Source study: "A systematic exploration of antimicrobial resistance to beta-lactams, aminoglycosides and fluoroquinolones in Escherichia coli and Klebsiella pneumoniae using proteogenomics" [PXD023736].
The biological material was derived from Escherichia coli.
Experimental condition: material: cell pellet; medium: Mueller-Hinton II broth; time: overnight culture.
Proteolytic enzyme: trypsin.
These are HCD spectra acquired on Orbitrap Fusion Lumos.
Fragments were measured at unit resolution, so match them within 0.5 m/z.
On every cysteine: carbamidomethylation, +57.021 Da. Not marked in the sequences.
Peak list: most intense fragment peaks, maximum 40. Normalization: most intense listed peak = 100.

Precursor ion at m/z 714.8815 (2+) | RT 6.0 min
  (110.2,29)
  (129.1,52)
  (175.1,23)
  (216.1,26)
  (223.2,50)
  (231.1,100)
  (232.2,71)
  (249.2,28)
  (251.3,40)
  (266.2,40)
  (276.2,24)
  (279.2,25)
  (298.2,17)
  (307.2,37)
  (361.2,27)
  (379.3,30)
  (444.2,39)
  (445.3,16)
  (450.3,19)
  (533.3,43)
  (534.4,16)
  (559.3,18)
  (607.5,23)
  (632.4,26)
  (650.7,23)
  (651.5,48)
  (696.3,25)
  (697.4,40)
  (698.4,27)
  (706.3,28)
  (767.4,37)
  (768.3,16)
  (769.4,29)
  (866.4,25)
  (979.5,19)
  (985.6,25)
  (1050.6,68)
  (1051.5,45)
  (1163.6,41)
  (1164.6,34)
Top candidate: KHIALVAHDHCK - 0.99
Modifications: only the fixed ones | Chemical formula: C62H101N21O16S | Theoretical neutral mass: 1427.7456 Da | Mass error: +2.0 ppm | Intensity explained: 50% | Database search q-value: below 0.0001 | Species: Escherichia coli | Neutral mass: 1427.748 Da | Order not shown by the fragments: K1-H2, C11-K12
Assigned peaks:
mz,ion
1050.6,y9
129.1,y1-18
1051.5,y9 iso1
1163.6,y10
266.2,b2
444.2,y3
307.2,y2
767.4,y6
1164.6,y10 iso1
379.3,b3
110.2,imm(H)
249.2,b2-17
361.2,b3-18
985.6,b9
866.4,y7
696.3,y5
450.3,b4
979.5,y8
559.3,y4
768.3,y6 iso1
445.3,y3 iso1